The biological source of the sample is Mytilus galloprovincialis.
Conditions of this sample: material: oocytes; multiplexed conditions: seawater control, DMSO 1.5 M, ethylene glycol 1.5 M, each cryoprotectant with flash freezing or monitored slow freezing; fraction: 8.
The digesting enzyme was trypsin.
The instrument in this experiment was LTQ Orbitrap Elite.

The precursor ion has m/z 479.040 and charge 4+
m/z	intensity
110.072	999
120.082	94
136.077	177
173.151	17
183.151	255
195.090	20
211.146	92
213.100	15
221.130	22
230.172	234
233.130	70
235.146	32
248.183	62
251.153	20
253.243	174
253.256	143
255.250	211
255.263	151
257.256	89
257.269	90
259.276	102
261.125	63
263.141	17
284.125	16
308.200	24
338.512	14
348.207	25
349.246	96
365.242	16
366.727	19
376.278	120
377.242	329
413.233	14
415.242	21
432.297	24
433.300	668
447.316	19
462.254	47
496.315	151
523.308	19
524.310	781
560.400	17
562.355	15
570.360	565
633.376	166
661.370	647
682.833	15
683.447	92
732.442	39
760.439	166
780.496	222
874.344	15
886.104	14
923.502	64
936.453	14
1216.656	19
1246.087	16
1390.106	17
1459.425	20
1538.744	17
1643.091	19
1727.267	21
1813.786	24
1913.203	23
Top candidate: [+229.1629]-FFHVYPIPLHGK[+229.1629], probability 99%
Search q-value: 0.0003; Precursor neutral mass: 1912.131 Da
Peak labels: 110.072 [imm. H] | 120.082 [imm. F] | 136.077 [imm. Y] | 183.151 [int PI-CO] | 195.090 [int HG] | 211.146 [int PI] | 230.172 [whole tag] | 233.130 [int YP-CO] | 235.146 [int VY-CO] | 251.153 [int LH] | 261.125 [int YP] | 263.141 [int VY] | 308.200 [int PIP] | 348.207 [int PLH] | 349.246 [a1] | 376.278 [y1] | 377.242 [b1] | 433.300 [y2] | 462.254 [b5++] | 496.315 [a2] | 524.310 [b2] | 570.360 [y3] | 633.376 [a3] | 661.370 [b3] | 683.447 [y4] | 732.442 [a4] | 760.439 [b4] | 780.496 [y5] | 923.502 [b5]